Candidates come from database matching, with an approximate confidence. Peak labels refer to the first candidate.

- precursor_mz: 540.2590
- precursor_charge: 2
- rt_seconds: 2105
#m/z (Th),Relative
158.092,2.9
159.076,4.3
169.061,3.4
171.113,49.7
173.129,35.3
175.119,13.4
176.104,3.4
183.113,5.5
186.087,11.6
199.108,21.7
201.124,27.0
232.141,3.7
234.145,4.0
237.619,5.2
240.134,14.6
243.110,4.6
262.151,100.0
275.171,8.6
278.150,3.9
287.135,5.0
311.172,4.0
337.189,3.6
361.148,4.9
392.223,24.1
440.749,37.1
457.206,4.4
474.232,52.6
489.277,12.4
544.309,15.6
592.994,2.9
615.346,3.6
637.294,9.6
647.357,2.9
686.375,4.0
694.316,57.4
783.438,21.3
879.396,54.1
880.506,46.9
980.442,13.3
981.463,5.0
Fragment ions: y1-NH3 (158.092) | internal TG (159.076) | a2 (173.129) | y1 (175.119) | b2-H2O (183.113) | internal GQ (186.087) | b2 (201.124) | b3-H2O (240.134) | internal GQG (243.110) | y2 (262.151) | internal TGQ (287.135) | y4-NH3 (457.206) | y4 (474.232) | y5 (637.294) | y6 (694.316) | y8 (879.396) | y9 (980.442)
Interpretation: VTGQGYPDSR
P(correct): 0.99
Elemental formula: C45H70N14O17; Calculated mass: 1078.5043 Da; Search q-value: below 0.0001; Protein's organism: Ruegeria pomeroyi; Precursor neutral mass: 1078.503 Da

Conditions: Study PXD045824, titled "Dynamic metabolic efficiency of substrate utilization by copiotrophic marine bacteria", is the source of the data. Species in the dataset: Alteromonas macleodii and Ruegeria pomeroyi DSS-3. Sample conditions: strain: DSS-3; material: cells; medium: acetate. The digest was prepared with trypsin. Acquisition was done on Orbitrap Fusion.